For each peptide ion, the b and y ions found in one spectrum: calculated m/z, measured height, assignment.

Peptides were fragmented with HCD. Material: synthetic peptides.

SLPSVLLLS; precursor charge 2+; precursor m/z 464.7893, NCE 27
106.050 ... 100 y1, 201.123 ... 84 b2, 219.134 ... 70 y2, 597.361 ... 31 b6, 710.445 ... 39 b7

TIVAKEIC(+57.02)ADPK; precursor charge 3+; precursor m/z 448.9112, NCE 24
147.113 ... 10 y1, 215.139 ... 36 b2, 244.166 ... 100 y2, 314.207 ... 2 b3, 430.230 ... 2 y4, 480.745 ... 11 y8 2+
513.340 ... 1 b5, 516.263 ... 16 y9 2+, 551.284 ... 1 b10 2+, 565.797 ... 84 y10 2+, 590.260 ... 3 y5, 599.810 ... 1 b11 2+
622.339 ... 3 y11 2+, 703.344 ... 4 y6, 755.466 ... 1 b7, 832.387 ... 9 y7, 960.482 ... 2 y8, 1031.519 ... 1 y9

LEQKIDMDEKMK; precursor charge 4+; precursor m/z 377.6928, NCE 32
147.113 ... 100 y1, 203.628 ... 8 y3 2+, 243.134 ... 20 b2, 261.124 ... 7 y6 3+, 268.149 ... 20 y4 2+, 278.153 ... 74 y2
325.663 ... 7 y5 2+, 391.183 ... 20 y6 2+, 406.248 ... 39 y3, 448.696 ... 9 y7 2+, 499.287 ... 4 b4, 505.238 ... 6 y8 2+
535.291 ... 46 y4, 569.286 ... 11 y9 2+, 650.318 ... 84 y5, 781.358 ... 24 y6, 896.385 ... 31 y7, 973.466 ... 4 b8
1009.469 ... 10 y8

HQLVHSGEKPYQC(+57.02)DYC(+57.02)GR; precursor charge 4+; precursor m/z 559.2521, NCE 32
175.119 ... 11 y1, 232.140 ... 25 y2, 266.125 ... 24 b2, 278.121 ... 3 y4 2+, 308.172 ... 45 b5 2+, 351.688 ... 11 b6 2+
371.865 ... 4 b10 3+, 379.209 ... 28 b3, 380.198 ... 8 b7 2+, 392.171 ... 25 y3, 415.650 ... 4 y6 2+, 426.219 ... 3 b11 3+
444.720 ... 15 b8 2+, 468.905 ... 5 b12 3+, 478.277 ... 61 b4, 508.767 ... 10 b9 2+, 522.249 ... 4 b13 3+, 555.234 ... 100 y4
560.591 ... 8 b14 3+, 586.244 ... 19 y14 3+, 609.737 ... 10 y9 2+, 615.336 ... 4 b5, 619.267 ... 8 y15 3+, 638.825 ... 4 b11 2+
656.961 ... 6 y16 3+, 670.261 ... 35 y5, 673.784 ... 9 y10 2+, 699.647 ... 6 y17 3+, 766.816 ... 17 y12 2+, 810.333 ... 52 y13 2+
830.292 ... 51 y6, 878.862 ... 8 y14 2+, 888.432 ... 3 b8, 958.351 ... 15 y7, 1121.414 ... 4 y8, 1218.467 ... 29 y9

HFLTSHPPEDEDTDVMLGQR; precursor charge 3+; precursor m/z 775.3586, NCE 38
175.119 ... 67 y1, 285.135 ... 100 b2, 360.199 ... 29 y3, 398.219 ... 29 b3, 473.283 ... 27 y4, 586.298 ... 22 b5
604.324 ... 30 y5, 703.392 ... 82 y6, 752.833 ... 15 y13 2+, 753.828 ... 8 b13 2+, 801.359 ... 69 y14 2+, 811.342 ... 10 b14 2+
818.419 ... 25 y7, 919.467 ... 51 y8, 1034.494 ... 31 y9, 1163.536 ... 43 y10, 1278.563 ... 24 y11, 1407.606 ... 12 y12
1504.658 ... 29 y13, 1601.711 ... 30 y14

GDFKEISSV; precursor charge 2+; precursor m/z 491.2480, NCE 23
118.086 ... 69 y1, 173.056 ... 19 b2, 205.118 ... 100 y2, 292.150 ... 31 y3, 320.124 ... 4 b3, 345.676 ... 2 b6 2+
389.193 ... 3 b7 2+, 405.224 ... 18 y7 2+, 432.709 ... 4 b8 2+, 448.219 ... 5 b4, 462.737 ... 1 y8 2+, 534.277 ... 4 y5
577.262 ... 14 b5, 662.372 ... 27 y6, 690.346 ... 65 b6, 777.378 ... 67 b7, 809.440 ... 33 y7, 864.410 ... 67 b8

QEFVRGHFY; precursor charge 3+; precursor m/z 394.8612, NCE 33
182.081 ... 100 y1, 258.108 ... 9 b2, 329.150 ... 78 y2, 340.169 ... 14 y5 2+, 389.703 ... 31 y6 2+, 427.717 ... 7 b7 2+
463.238 ... 38 y7 2+, 466.208 ... 6 y3, 501.251 ... 27 b8 2+, 523.230 ... 8 y4, 527.759 ... 8 y8 2+, 679.331 ... 14 y5
778.399 ... 14 y6, 854.427 ... 8 b7

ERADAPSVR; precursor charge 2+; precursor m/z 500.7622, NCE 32
175.119 ... 81 y1, 286.151 ... 13 b2, 357.188 ... 5 b3, 361.219 ... 4 y3, 436.241 ... 100 y8 2+, 458.272 ... 37 y4
472.215 ... 67 b4, 529.309 ... 96 y5, 543.252 ... 21 b5, 644.336 ... 20 y6, 715.373 ... 42 y7, 727.337 ... 19 b7
826.405 ... 19 b8

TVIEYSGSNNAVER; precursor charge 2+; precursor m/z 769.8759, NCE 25
175.119 ... 5 y1, 201.123 ... 59 b2, 304.162 ... 12 y2, 314.207 ... 25 b3, 403.230 ... 8 y3, 443.250 ... 29 b4
467.223 ... 3 y9 2+, 474.267 ... 4 y4, 548.755 ... 18 y10 2+, 588.310 ... 10 y5, 606.313 ... 7 b5, 613.276 ... 3 y11 2+
669.818 ... 33 y12 2+, 693.345 ... 5 b6, 702.353 ... 11 y6, 719.352 ... 2 y13 2+, 789.385 ... 14 y7, 846.406 ... 57 y8
933.438 ... 100 y9, 1096.502 ... 82 y10, 1136.522 ... 3 b11, 1225.544 ... 59 y11, 1338.628 ... 27 y12

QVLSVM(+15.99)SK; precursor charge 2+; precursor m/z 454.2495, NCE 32
147.113 ... 10 y1, 228.134 ... 14 b2, 234.145 ... 24 y2, 284.144 ... 1 y5 2+, 340.686 ... 5 y6 2+, 341.218 ... 2 b3
381.180 ... 40 y3, 480.249 ... 32 y4, 567.281 ... 100 y5, 680.365 ... 71 y6, 761.386 ... 2 b7, 779.433 ... 4 y7

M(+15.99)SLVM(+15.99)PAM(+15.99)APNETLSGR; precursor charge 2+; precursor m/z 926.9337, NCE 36
175.119 ... 8 y1, 232.140 ... 8 y2, 235.075 ... 81 b2, 319.172 ... 12 y3, 348.159 ... 100 b3, 432.257 ... 8 y4
437.225 ... 4 y8 2+, 447.227 ... 27 b4, 533.304 ... 22 y5, 594.263 ... 4 b5, 630.306 ... 6 y12 2+, 662.347 ... 6 y6
776.390 ... 4 y7, 873.442 ... 70 y8, 944.480 ... 41 y9, 1091.515 ... 11 y10, 1162.552 ... 6 y11, 1259.605 ... 51 y12
1406.640 ... 6 y13